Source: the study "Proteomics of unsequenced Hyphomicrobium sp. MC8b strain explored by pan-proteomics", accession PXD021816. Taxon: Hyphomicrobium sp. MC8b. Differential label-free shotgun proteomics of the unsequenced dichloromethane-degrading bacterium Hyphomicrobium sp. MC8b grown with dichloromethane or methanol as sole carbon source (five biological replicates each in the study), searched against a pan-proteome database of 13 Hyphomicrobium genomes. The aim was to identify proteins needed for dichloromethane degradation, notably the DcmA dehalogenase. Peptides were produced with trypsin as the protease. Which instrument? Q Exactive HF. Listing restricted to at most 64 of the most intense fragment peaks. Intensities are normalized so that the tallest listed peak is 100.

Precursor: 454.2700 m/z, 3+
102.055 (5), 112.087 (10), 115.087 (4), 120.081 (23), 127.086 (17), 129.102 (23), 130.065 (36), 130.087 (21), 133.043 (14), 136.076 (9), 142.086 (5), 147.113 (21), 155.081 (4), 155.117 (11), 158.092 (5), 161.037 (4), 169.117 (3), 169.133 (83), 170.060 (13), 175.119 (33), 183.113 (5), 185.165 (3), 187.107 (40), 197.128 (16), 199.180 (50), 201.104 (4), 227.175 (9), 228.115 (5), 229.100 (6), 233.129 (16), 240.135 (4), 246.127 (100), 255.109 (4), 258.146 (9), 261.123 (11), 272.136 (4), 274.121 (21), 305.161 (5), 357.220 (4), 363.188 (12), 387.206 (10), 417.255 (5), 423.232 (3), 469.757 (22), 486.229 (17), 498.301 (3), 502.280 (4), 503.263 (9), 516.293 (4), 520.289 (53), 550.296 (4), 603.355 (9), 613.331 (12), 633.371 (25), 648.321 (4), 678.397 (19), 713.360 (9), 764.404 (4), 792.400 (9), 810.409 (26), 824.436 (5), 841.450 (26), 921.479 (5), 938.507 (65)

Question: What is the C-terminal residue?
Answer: Lysine, i.e. K.

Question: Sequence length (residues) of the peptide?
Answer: Peptide length = 11 residues.

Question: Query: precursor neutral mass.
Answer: 1359.788 Da, obtained as 3 × (m/z − 1.00728).

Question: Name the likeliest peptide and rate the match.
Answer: LLPVPYVRFEK - 0.99

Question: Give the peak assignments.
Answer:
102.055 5 imm E
112.087 10 imm R-17
115.087 4 none
120.081 23 imm F
127.086 17 none
129.102 23 y1-18
130.065 36 none
130.087 21 y1-17
133.043 14 none
136.076 9 imm Y
142.086 5 none
147.113 21 y1
155.081 4 none
155.117 11 none
158.092 5 none
161.037 4 none
169.117 3 none
169.133 83 none
170.060 13 none
175.119 33 none
183.113 5 none
185.165 3 none
187.107 40 none
197.128 16 none
199.180 50 a2
201.104 4 none
227.175 9 b2
228.115 5 none
229.100 6 none
233.129 16 none
240.135 4 none
246.127 100 none
255.109 4 none
258.146 9 y2-18
261.123 11 none
272.136 4 none
274.121 21 none
305.161 5 none
357.220 4 none
363.188 12 none
387.206 10 none
417.255 5 none
423.232 3 none
469.757 22 y7^2+
486.229 17 none
498.301 3 none
502.280 4 none
503.263 9 none
516.293 4 internal PYVR
520.289 53 none
550.296 4 none
603.355 9 none
613.331 12 none
633.371 25 none
648.321 4 none
678.397 19 y5
713.360 9 none
764.404 4 none
792.400 9 internal PYVRFE
810.409 26 none
824.436 5 y6-17
841.450 26 y6
921.479 5 y7-17
938.507 65 y7

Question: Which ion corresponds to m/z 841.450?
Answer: The peak at m/z 841.450 is y6: the last 6 residues (YVRFEK), charge 1+.

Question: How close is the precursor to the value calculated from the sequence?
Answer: Calculation gives m/z 454.2711, hence an error of -2.4 ppm.